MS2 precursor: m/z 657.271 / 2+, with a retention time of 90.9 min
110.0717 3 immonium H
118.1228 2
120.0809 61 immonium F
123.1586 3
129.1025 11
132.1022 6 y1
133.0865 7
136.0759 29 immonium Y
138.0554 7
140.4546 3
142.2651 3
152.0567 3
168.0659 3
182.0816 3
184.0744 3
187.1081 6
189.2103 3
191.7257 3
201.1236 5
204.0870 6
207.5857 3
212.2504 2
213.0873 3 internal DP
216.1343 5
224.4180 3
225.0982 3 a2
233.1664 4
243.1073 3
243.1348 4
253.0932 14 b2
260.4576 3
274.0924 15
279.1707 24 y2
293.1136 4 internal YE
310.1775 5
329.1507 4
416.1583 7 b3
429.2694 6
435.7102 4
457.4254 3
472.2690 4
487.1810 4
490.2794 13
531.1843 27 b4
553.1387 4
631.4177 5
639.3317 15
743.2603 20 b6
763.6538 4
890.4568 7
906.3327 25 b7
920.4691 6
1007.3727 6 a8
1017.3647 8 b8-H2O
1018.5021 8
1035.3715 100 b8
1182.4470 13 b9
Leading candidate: DHYDPDYEFL
How sure: 99%
Calculated mass: 1312.5248 Da; Intensity explained: 64%; Protein: Rap guanine nucleotide exchange factor 1 (RAPGEF1, Q13905); Protein positions: 384-393; Organism: Homo sapiens

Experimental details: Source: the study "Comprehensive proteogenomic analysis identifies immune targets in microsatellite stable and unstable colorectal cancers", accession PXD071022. Sample organism: Homo sapiens. Experimental condition: material: primary tumor tissue (colon); clinical group: colorectal adenocarcinoma; extract: HLA class I peptides (W6/32 immunoprecipitation). Proteolytic digestion was not part of the sample preparation. Spectrometer: Orbitrap Ascend.